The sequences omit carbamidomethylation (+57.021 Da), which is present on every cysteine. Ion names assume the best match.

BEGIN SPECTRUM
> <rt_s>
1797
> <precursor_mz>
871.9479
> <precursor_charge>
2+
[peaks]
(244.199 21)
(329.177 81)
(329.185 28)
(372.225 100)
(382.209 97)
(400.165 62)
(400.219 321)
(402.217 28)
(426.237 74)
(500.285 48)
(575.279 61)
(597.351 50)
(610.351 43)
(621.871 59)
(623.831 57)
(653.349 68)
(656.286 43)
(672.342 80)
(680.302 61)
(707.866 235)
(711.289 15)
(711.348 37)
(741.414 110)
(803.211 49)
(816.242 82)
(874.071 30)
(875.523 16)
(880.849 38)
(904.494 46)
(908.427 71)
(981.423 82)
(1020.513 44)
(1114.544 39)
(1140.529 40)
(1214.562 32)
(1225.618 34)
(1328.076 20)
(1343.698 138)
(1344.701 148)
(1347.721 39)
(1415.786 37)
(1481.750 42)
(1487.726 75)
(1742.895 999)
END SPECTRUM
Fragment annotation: 329.185 is b4, 372.225 is y3, 382.209 is b5-H2O, 400.219 is b5, 500.285 is y4, 610.351 is b7, 623.831 is y11^2+, 672.342 is y12^2+, 707.866 is y13^2+, 741.414 is y7, 904.494 is y8, 1225.618 is b13-H2O, 1343.698 is y12, 1344.701 is y12 isotope, 1481.750 is b15-H2O
Putative IDs:
* TGVAAPINDYGAIQQPK: high
Molecular formula: C77H123N21O25
Calculated monoisotopic mass: 1741.8999 Da
Mass error: -10.7 ppm
Explained intensity: 39%
Protein: TonB-dependent receptor (CCNA_01859, A0A0H3C8C8)
Position in protein: 422-438
Taxon: Caulobacter vibrioides

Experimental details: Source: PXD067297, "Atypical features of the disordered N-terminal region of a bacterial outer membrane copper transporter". The sample was prepared from Caulobacter vibrioides NA1000. Protease used: trypsin. Instrument of acquisition: timsTOF Pro.